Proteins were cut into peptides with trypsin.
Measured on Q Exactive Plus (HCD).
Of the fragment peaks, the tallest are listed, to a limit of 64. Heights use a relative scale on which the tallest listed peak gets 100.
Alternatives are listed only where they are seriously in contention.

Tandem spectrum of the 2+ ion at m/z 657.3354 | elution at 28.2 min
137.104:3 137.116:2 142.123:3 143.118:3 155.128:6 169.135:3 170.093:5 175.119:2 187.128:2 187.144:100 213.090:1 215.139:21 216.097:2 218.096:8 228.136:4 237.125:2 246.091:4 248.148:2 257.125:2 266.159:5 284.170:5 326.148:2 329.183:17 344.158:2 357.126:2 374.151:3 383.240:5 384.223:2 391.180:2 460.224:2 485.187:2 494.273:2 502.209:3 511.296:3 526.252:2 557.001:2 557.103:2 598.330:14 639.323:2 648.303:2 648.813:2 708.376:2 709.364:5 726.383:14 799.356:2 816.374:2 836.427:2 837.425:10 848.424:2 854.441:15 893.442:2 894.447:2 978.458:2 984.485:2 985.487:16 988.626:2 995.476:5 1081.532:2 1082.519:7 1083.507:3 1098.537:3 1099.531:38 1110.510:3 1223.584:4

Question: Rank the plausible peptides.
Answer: TINMQQSQVEK(+8.01)
How sure: confident
Other possibilities: none

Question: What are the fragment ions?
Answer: y_1-H2O 137.116, y_1 155.128, a_2 187.144, b_2 215.139, int QS 216.097, int NM-CO 218.096, int IN 228.136, int NM 246.091, int QQ 257.125, y_2-H2O 266.159, y_2 284.170, int QQS-H2O 326.148, b_3 329.183, int QQS 344.158, int NMQ 374.151, y_3 383.240, b_4 460.224, y_4-NH3 494.273, int NMQQ 502.209, y_4 511.296, y_5 598.330, y_6-H2O 708.376, y_6-NH3 709.364, y_6 726.383, y_7-NH3 837.425, y_7 854.441, y_8 985.487, y_9 1099.531

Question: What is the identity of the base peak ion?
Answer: Ion: a_2. m/z: 187.144. Corresponds to the first 2 residues (TI), charge 1+, minus CO.